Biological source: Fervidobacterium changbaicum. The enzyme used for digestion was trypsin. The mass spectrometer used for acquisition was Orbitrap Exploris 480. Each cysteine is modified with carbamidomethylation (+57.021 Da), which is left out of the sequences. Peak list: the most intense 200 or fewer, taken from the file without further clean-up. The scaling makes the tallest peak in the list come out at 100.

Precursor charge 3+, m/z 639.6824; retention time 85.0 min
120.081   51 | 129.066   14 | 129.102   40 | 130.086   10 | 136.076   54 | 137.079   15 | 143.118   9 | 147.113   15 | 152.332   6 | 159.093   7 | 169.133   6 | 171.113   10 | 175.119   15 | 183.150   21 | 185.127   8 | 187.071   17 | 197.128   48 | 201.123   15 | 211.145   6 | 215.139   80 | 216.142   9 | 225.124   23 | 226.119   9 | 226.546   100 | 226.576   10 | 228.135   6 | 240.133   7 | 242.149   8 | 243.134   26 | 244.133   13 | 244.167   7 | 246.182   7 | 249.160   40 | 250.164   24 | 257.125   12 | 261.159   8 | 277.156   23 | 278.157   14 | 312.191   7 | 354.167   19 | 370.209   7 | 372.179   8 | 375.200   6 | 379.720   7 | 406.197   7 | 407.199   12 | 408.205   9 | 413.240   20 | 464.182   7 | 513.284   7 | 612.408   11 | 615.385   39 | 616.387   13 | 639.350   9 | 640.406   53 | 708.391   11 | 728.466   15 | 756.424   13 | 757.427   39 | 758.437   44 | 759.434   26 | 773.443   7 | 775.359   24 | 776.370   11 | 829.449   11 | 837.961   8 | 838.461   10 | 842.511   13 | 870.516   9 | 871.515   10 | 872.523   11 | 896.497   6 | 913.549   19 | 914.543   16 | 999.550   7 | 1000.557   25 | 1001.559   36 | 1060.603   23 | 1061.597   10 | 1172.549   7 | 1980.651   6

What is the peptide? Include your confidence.
EIELEDKFANLGAQLVK
Match probability: 99%

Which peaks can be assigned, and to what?
215.139 is a2 | 120.081 is Imm-F | 129.102 is y1-H2O | 615.385 is y6 | 243.134 is b2 | 225.124 is b2-H2O | 1060.603 is y10 | 413.240 is y8-NH3 2+ | 913.549 is y9 | 354.167 is b3-H2O | 147.113 is y1 | 728.466 is y7 | 842.511 is y8 | 616.387 is y6 M+1 | 257.125 is GAQ internal | 829.449 is y15-NH3 2+ | 708.391 is y13-NH3 2+ | 130.086 is y1-NH3 | 1061.597 is y10 M+1 | 838.461 is y15 2+ M+1 | 216.142 is a2 M+1 | 372.179 is b3 | 837.961 is y15 2+ | 242.149 is LGA internal | 1172.549 is b10-NH3 | 370.209 is LGAQ internal | 246.182 is y2 | 773.443 is y14 2+ | 244.167 is y4 2+

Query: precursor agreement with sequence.
A theoretical m/z of 639.6824 puts the error at -0.1 ppm.

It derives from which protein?
Chaperonin GroEL (groL, A0ABX5QTC8), residues 58 to 74.

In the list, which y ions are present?
y1, y2, y4, y6, y7, y8, y9, y10, y14 and y15.

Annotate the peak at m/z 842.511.
m/z 842.511 = y8; the last 8 residues (NLGAQLVK), charge 1+.